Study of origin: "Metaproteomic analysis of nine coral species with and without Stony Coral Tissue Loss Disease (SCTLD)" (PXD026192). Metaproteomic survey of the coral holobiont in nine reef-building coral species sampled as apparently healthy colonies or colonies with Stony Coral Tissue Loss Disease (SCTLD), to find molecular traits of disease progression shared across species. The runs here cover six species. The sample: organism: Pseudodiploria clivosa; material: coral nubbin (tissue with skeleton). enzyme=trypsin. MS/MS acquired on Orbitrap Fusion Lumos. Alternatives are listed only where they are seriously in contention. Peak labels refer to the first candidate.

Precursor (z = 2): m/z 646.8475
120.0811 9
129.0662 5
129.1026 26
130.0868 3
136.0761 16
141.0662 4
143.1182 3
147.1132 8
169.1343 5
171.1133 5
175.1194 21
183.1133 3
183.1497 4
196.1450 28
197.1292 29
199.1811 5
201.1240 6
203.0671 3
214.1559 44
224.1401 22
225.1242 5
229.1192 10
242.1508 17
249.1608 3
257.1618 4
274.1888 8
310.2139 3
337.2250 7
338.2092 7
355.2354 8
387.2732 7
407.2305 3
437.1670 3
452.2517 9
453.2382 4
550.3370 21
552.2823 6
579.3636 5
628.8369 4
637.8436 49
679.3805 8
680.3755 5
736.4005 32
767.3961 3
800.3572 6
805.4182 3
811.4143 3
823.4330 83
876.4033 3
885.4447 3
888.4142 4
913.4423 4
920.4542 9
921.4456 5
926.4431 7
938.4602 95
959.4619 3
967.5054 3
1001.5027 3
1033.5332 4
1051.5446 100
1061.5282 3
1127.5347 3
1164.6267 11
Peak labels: 175.1194: y1 | 274.1888: y2 | 387.2732: y3 | 550.3370: y4 | 679.3805: y5 | 736.4005: y6 | 823.4330: y7 | 938.4602: y8 | 1051.5446: y9 | 1164.6267: y10 | 242.1508: b2 | 355.2354: b3 | 257.1618: y2-NH3 | 805.4182: y7-H2O | 920.4542: y8-H2O | 1033.5332: y9-H2O | 224.1401: b2-H2O | 225.1242: b2-NH3 | 337.2250: b3-H2O | 338.2092: b3-NH3 | 452.2517: b4-H2O | 453.2382: b4-NH3 | 888.4142: b8-H2O | 1001.5027: b9-H2O | 214.1559: a2 | 637.8436: parent-H2O^2 | 201.1240: int. LD-CO | 203.0671: int. DS | 229.1192: int. LD | 437.1670: int. SGEY | 136.0761: imm Y
Top hit: QLLDSGEYIVR, probability 0.99
Share of listed intensity explained: 75%
Cleavages seen: 10 of 10
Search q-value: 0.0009
Neutral mass: 1291.680 Da
Order taken from the database: none